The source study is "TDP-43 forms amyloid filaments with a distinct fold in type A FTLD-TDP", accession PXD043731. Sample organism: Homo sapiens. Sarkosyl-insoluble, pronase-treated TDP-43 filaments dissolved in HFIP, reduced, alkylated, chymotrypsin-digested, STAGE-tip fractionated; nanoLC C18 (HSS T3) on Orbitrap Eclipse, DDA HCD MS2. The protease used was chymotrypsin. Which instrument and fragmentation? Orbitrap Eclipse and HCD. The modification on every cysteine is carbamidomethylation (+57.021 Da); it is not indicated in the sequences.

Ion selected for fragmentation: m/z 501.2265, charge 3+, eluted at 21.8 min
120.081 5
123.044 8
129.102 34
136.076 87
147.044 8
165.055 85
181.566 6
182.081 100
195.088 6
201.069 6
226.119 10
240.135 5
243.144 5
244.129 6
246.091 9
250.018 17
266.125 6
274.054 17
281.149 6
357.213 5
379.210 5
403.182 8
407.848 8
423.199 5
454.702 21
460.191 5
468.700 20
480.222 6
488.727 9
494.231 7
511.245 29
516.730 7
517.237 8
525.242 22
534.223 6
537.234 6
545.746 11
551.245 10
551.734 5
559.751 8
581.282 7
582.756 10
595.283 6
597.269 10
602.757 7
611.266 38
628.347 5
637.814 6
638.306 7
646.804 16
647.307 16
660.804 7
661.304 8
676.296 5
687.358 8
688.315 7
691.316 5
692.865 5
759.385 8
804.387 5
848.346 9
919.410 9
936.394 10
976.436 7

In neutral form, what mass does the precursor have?
1500.658 Da = 3 × (m/z − 1.00728).

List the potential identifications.
MNKCHAGHLN(deam)GVY
Est. probability: 98%

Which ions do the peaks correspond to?
182.081 [y1], 281.149 [y2], 246.091 [b2], 936.394 [b8], 468.700 [b8 2+], 525.242 [b9 2+], 582.756 [b10 2+], 611.266 [b11 2+], 660.804 [b12 2+], 460.191 [b8-NH3 2+], 516.730 [b9-NH3 2+], 602.757 [b11-NH3 2+], 266.125 [HAG internal], 379.210 [AGHL internal], 403.182 [HAGH internal], 423.199 [GHLN(deam) internal], 136.076 [imm Y], 517.237 [b9-NH3 2+ isotope], 661.304 [b12 2+ isotope]